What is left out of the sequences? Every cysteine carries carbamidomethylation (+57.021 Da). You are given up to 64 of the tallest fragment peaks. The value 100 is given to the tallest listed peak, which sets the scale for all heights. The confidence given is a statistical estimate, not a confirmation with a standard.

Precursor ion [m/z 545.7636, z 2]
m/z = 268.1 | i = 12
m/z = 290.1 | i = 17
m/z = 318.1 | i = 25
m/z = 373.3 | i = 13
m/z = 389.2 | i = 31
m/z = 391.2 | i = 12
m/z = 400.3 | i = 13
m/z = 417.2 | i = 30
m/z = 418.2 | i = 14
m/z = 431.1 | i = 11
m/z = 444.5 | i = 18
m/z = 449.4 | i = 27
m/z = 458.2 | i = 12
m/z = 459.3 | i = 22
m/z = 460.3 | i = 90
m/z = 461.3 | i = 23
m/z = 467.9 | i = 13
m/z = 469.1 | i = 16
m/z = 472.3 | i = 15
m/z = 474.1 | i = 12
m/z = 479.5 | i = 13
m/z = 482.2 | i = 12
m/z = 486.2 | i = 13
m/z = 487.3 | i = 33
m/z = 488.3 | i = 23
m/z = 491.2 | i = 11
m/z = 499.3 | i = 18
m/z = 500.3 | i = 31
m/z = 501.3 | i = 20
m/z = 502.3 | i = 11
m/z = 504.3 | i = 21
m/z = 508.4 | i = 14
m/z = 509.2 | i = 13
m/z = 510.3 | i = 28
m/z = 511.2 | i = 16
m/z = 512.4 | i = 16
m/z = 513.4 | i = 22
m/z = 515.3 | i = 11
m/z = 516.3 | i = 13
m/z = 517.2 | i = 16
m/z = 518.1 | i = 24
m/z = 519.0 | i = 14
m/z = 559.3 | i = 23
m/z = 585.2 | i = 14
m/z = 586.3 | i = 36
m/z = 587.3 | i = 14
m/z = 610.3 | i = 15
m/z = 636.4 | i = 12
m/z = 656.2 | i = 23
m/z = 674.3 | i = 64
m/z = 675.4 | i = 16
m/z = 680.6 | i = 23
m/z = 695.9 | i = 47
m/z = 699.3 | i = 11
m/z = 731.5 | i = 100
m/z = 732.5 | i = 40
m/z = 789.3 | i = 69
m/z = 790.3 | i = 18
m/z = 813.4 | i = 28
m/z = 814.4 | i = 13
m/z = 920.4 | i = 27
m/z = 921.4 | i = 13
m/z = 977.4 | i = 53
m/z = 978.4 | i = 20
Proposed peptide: none found
Precursor neutral mass: 1089.513 Da

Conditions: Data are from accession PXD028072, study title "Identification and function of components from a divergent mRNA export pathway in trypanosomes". Species: Trypanosoma cruzi Dm28c. Recorded for this sample: strain: Dm28c; genotype: wild type. For digestion, trypsin was used. Mass spectrometer used: LTQ Orbitrap XL ETD. The fragment scans are low resolution (about ±0.5 m/z).